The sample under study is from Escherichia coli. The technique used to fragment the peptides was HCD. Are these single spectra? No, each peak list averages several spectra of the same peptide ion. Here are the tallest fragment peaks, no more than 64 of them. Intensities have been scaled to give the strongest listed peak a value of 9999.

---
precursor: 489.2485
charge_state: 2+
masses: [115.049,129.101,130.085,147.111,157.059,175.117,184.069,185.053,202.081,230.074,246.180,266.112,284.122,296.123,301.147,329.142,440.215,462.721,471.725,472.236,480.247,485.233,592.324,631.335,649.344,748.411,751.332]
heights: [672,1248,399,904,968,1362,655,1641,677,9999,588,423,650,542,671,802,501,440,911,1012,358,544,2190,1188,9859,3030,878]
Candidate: N(+0.98)NVGTGSTVK
P(correct): 0.65
Alternatives: NN(+0.98)VGTGSTVK [0.35]
The fragments leave the site open.
From protein: Phosphate-binding protein PstS (pstS, P0AG82) | Taxon: Escherichia coli
Peak identities under the best match: 147.111 is y(1) | 246.180 is y(2) | 592.324 is y(6) | 649.344 is y(7) | 748.411 is y(8) | 230.074 is b(2) | 329.142 is b(3) | 129.101 is y(1)-H2O | 130.085 is y(1)-NH3 | 631.335 is y(7)-H2O | 202.081 is a(2) | 301.147 is a(3)